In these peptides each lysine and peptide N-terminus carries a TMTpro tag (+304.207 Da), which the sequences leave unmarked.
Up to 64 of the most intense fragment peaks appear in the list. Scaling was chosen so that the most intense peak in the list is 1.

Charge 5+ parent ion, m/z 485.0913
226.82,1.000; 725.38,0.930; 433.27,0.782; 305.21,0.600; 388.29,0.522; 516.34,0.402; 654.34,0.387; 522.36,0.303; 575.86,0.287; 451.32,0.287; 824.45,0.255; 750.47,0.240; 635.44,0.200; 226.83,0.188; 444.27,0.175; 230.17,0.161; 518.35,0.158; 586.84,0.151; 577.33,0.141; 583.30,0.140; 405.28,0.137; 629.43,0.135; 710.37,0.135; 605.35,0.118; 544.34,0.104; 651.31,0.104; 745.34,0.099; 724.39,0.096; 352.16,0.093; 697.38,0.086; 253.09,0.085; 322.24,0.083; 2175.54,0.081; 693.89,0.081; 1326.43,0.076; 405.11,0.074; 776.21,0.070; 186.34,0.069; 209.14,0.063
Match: QLGKDVADVHDIAK
Chance of being right: 99%
Chemical formula: C89[13C]21H184N22[15N]6O31 | Calculated monoisotopic mass: 2420.4209 Da | Mass error: -0.3 ppm | Explained intensity: 38% | Backbone bonds with an ion: 9 of 13 | Precursor neutral mass: 2420.420 Da
Identified fragments: 451.32 y1+ | 522.36 y2+ | 635.44 y3+ | 750.47 y4+ | 444.27 y5++ | 586.84 y8++ | 693.89 y10++ | 433.27 b1+ | 518.35 b4++ | 575.86 b5++ | 405.28 a1+ | 352.16 int. DVH | 305.21 whole tag

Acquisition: The digest was prepared with trypsin. Measurements were performed with Orbitrap Fusion Lumos as the instrument.